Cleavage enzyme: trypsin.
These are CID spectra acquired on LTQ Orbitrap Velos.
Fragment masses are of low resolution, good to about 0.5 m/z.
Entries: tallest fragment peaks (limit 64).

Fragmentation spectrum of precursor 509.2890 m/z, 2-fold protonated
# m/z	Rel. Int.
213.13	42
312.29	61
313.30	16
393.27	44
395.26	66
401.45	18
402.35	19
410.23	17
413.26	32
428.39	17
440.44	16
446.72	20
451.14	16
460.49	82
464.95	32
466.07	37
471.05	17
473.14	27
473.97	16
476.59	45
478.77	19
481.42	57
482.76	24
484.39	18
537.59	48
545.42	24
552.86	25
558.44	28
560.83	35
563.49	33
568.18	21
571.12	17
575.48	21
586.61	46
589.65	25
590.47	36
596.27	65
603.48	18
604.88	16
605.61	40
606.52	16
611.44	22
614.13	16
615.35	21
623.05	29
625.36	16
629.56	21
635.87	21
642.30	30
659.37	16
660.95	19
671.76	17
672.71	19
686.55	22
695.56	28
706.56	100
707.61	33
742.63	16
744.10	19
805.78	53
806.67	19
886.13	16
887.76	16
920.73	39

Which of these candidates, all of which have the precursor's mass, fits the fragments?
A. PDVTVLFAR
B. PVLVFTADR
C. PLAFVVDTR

A. The matched b and y ions number 10 for A, 2 for B and 4 for C.

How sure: 98%
Identified fragments: y3 (393.27), y5 (605.61), y6 (706.56), y7 (805.78), y8 (920.73), b2 (213.13), b3 (312.29), b4 (413.26), b6 (625.36), y5 iso1 (606.52), y6 iso1 (707.61), y7 iso1 (806.67)